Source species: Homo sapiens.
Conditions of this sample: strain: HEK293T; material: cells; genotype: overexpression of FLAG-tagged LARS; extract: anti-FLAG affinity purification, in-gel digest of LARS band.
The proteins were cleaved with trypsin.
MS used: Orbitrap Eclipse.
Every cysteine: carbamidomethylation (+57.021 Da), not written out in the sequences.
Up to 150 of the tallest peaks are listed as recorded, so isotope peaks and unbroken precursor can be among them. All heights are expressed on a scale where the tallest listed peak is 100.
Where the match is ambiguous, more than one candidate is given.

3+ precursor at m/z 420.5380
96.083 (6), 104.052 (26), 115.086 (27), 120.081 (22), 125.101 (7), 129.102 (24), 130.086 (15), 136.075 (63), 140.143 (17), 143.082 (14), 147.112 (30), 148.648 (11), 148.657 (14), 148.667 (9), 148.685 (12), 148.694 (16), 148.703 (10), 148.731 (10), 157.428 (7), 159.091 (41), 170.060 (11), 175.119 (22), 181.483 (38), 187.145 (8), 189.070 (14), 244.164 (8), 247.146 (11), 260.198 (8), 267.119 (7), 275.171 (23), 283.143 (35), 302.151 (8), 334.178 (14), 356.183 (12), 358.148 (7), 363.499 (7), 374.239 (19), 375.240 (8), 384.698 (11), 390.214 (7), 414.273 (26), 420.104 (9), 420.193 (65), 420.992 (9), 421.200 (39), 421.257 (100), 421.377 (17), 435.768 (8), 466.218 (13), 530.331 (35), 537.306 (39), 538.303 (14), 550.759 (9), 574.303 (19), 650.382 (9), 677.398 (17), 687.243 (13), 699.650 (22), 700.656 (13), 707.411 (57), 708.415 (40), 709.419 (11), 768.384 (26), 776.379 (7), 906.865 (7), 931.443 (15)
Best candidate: AAWYGHCPGLK, probability 99%
PTMs: only the fixed ones; Calculated mass: 1258.5917 Da; Error: +0.4 ppm; Cleavages seen: 8 of 10; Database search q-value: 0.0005; Protein match: Pyruvate dehydrogenase E1 component subunit beta, mitochondrial (PDHB, P11177); Organism: Homo sapiens; Order taken from the database: P8-G9
Ions assigned: 115.086 -> a2+; 129.102 -> y1-H2O+; 130.086 -> y1-NH3+; 136.075 -> Imm-Y; 143.082 -> b2+; 147.112 -> y1+; 159.091 -> Imm-W; 260.198 -> y2+; 356.183 -> y6++; 384.698 -> y7++; 414.273 -> y4+; 466.218 -> y8++; 550.759 -> y9-NH3++; 574.303 -> y5+; 768.384 -> y7+; 931.443 -> y8+